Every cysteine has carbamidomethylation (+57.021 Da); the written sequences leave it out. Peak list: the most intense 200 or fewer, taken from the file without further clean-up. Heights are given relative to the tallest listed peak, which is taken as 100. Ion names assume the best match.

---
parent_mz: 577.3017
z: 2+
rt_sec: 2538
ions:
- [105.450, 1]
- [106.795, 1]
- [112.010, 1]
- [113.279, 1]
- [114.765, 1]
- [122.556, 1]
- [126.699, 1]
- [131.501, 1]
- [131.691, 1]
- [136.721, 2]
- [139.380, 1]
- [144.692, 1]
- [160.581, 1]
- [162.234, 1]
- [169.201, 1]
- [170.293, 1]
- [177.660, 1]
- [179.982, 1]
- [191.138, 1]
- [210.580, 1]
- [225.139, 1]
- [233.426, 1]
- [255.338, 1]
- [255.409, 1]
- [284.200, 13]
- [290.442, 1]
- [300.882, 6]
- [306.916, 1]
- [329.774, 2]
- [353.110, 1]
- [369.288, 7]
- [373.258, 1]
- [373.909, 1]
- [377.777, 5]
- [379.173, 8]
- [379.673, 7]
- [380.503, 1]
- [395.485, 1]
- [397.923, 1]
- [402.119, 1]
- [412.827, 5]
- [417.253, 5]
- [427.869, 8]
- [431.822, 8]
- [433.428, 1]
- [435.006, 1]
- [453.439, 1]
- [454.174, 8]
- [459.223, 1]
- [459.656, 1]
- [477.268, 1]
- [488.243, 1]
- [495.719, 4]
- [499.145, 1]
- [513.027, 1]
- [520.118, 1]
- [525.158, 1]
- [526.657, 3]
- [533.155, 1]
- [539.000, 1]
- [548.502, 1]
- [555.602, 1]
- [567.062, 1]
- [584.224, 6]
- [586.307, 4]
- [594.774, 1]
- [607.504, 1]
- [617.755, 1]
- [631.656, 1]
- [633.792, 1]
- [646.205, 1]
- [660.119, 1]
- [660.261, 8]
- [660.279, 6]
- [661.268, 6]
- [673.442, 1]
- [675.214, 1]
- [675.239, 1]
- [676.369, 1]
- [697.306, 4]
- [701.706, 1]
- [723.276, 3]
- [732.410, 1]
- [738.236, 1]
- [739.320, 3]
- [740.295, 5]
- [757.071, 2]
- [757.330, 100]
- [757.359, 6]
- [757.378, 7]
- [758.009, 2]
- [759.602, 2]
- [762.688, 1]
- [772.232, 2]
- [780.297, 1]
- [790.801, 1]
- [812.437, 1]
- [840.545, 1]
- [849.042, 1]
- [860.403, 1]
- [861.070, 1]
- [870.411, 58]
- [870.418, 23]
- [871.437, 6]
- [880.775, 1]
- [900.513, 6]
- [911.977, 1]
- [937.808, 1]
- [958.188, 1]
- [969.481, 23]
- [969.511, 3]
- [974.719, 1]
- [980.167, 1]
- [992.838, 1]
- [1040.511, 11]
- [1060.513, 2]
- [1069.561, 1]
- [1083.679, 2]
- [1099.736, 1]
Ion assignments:
* 284.200 = b(3)+
* 379.173 = y(5)++
* 379.673 = y(5)++ isotope
* 417.253 = y(3)+
* 454.174 = internal LPY[Phospho]
* 660.279 = y(4)+
* 739.320 = y(5)-H2O+
* 740.295 = y(5)-NH3+
* 757.330 = y(5)+
* 870.411 = y(6)+
* 969.481 = y(7)+
* 1040.511 = y(8)+
What it could be:
* LAVLPY[Phospho]ELR, 99%
Modifications: phosphorylation on Y6
Monoisotopic mass: 1152.5944 Da
Error: -4.8 ppm
Bonds covered: 6 of 8
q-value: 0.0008
Protein's organism: Homo sapiens
Measured neutral mass: 1152.589 Da
Residues whose order the peaks leave open: E7-R9

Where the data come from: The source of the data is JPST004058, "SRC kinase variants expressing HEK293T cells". The sample derives from Homo sapiens. Experimental condition: strain: HEK293T; material: cell lysate; extract: TiO2 phosphopeptide enrichment. Cleaved with trypsin.